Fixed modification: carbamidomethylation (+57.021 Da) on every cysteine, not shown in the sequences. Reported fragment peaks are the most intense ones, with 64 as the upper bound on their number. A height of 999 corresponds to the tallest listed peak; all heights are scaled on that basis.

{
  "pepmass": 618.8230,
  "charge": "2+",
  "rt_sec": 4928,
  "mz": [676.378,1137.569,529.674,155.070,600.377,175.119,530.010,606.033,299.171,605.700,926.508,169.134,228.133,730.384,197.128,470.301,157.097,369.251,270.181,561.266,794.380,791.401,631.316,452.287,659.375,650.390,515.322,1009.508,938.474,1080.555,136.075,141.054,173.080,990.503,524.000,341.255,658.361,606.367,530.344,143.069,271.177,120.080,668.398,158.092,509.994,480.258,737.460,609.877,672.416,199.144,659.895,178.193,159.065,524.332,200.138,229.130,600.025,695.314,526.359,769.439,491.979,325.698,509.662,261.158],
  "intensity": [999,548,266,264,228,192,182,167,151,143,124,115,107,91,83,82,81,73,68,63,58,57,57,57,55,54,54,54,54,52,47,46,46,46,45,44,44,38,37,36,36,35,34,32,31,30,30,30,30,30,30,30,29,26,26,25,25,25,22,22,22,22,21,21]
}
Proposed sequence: [+28.0313]-AGAAFDPVSFAR (fairly confident)
Formula: C57H85N15O16
Error: +1.3 ppm
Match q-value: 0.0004
From protein: Synaptogyrin-3 (Syngr3, Q8R191)
Observed mass: 1235.631 Da
Order taken from the database: P7-V8, S9-A11
Peak identities:
ion	m/z
y6+	676.378
y11+	1137.569
y1+	175.119
b4+	299.171
int. PV-CO	169.134
b3+	228.133
int. PV	197.128
b2+	157.097
b6+	561.266
y7+	791.401
y9+	1009.508
y8+	938.474
y10+	1080.555
y6-H2O+	658.361
a4+	271.177
F immonium	120.080
y1-NH3+	158.092
y4+	480.258
a3+	200.138
y2-NH3+	229.130

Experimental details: The sample originates from Mus musculus. Protease: trypsin. Spectra were recorded on LTQ Orbitrap using HCD fragmentation.